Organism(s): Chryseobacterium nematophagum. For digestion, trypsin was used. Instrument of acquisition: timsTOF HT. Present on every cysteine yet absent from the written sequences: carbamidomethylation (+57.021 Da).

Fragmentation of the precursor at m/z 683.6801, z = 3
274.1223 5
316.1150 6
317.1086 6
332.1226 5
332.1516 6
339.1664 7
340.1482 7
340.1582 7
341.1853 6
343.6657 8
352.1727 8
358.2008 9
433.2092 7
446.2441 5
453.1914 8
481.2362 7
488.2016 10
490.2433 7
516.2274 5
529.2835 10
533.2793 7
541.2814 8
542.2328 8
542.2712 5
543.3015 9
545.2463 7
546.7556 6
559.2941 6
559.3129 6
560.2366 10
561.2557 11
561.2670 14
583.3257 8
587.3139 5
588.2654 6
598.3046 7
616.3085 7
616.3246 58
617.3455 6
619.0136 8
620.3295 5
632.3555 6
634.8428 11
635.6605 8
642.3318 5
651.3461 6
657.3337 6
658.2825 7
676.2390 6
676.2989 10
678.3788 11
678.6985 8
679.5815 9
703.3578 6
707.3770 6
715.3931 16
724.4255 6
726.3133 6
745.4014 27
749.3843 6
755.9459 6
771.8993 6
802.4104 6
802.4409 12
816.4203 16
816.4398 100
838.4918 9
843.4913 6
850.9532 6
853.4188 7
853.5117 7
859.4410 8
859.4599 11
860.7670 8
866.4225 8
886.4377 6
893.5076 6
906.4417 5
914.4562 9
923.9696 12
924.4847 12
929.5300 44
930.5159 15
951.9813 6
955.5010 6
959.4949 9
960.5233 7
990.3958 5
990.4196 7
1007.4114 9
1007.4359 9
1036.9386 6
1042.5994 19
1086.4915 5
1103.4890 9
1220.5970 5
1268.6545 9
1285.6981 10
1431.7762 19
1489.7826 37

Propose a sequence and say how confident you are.
MAEDLGFNEIITVGQHFK (0.99)

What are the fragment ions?
316.1150 = internal-AED | 332.1226 = b3 | 358.2008 = y6²⁺ | 433.2092 = internal-DLGF | 542.2328 = b5-H2O | 542.2712 = y4-NH3 | 559.2941 = y4 | 560.2366 = b5 | 616.3246 = y5 | 634.8428 = y11-NH3²⁺ | 715.3931 = y6 | 745.4014 = y13²⁺ | 816.4398 = y7 | 859.4410 = y15²⁺ | 923.9696 = y16²⁺ | 929.5300 = y8 | 959.4949 = y17²⁺ | 990.3958 = b9-NH3 | 1007.4114 = b9 | 1042.5994 = y9 | 1103.4890 = b10-NH3 | 1268.6545 = y11-NH3 | 1285.6981 = y11 | 1489.7826 = y13

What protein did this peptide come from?
UDP-N-acetylmuramoyl-tripeptide--D-alanyl-D-alanine ligase (murF, A0A3M7LBW2), residues 360 to 377.

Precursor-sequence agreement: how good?
That is an error of +7.2 ppm, since the calculated m/z is 683.6752.